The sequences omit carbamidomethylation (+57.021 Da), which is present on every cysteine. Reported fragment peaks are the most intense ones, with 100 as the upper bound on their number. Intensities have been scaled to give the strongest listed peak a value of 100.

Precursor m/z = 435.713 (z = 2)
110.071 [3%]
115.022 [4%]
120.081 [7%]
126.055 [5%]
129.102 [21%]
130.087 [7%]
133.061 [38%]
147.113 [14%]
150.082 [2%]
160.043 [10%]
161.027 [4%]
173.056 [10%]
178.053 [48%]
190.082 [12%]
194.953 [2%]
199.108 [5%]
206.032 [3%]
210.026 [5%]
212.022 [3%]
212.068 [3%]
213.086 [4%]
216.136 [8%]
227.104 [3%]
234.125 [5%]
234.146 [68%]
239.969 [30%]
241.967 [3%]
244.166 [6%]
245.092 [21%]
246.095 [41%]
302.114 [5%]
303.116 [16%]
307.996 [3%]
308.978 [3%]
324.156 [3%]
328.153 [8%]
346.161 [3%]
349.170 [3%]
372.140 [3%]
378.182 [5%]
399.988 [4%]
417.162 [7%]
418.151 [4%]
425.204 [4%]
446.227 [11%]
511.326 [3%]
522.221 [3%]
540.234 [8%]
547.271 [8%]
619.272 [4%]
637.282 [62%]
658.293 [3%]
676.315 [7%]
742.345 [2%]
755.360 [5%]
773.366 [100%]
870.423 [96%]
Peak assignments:
147.113	y1
234.146	y2
349.170	y3
446.227	y4
547.271	y5
676.315	y6
773.366	y7
324.156	b3
425.204	b4
637.282	b6
129.102	y1-18
130.087	y1-17
216.136	y2-18
755.360	y7-18
378.182	y7-18(2+)
619.272	b6-18
870.423	p
199.108	internal TP
213.086	internal PD
227.104	internal PE
328.153	internal PET
540.234	internal PETPD
ID: PPETPDSK [99%]
Formula: C37H59N9O15
Calculated mass: 869.4131 Da
Bond coverage: 7 of 7
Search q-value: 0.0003
Protein match: Insulin-like growth factor 2 mRNA-binding protein 1 (IGF2BP1, Q9NZI8)
Taxon: Homo sapiens
Measured neutral mass: 869.411 Da
Termini: one end was not made by the enzyme
Order not shown by the fragments: none

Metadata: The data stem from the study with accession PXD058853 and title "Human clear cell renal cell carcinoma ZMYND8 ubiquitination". Material from Homo sapiens was analysed. Experimental condition: strain: HEK293T; material: cell lysate immunoprecipitate; genotype: overexpression of tagged ZMYND8, ubiquitin and SPOP. Protein digestion was performed with trypsin. What were the spectra measured on? LTQ Orbitrap Elite. Note that fragments of known charge are reported as if singly charged.